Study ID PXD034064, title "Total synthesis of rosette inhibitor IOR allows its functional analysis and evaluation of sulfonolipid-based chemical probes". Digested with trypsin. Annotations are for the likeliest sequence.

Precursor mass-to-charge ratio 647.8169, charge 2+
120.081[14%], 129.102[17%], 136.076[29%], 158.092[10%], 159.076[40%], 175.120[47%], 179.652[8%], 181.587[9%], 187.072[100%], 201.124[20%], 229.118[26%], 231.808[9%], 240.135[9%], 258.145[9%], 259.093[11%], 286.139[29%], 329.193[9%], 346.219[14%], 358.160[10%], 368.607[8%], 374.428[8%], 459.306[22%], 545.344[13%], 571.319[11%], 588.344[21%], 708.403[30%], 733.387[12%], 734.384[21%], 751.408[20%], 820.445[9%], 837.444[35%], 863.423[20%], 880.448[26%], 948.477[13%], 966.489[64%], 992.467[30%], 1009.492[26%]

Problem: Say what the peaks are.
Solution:
- 175.120: y1 +R
- 346.219: y2 +K[Carbamyl]
- 459.306: y3 +L
- 588.344: y4 +E
- 751.408: y5 +Y
- 880.448: y6 +E
- 1009.492: y7 +E
- 187.072: b2 +DA
- 286.139: b3 +V
- 158.092: y1-NH3
- 329.193: y2-NH3
- 571.319: y4-NH3
- 733.387: y5-H2O
- 734.384: y5-NH3
- 863.423: y6-NH3
- 992.467: y7-NH3
- 159.076: a2
- 258.145: a3
- 201.124: internal VE-CO
- 229.118: internal VE
- 259.093: internal EE
- 358.160: internal VEE
- 136.076: immonium Y

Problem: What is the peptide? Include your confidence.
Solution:
1) DAVEEYELK[Carbamyl]R: very likely, 90%

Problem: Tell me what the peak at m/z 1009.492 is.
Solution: m/z 1009.492 represents y7, namely the last 7 residues (EEYELKR), charge 1+.

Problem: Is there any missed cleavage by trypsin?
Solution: No.

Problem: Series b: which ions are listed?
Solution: b2 and b3.

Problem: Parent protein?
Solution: VWFA domain-containing protein (PTSG_00776, F2TXF8, Salpingoeca rosetta), residues 6842 to 6851.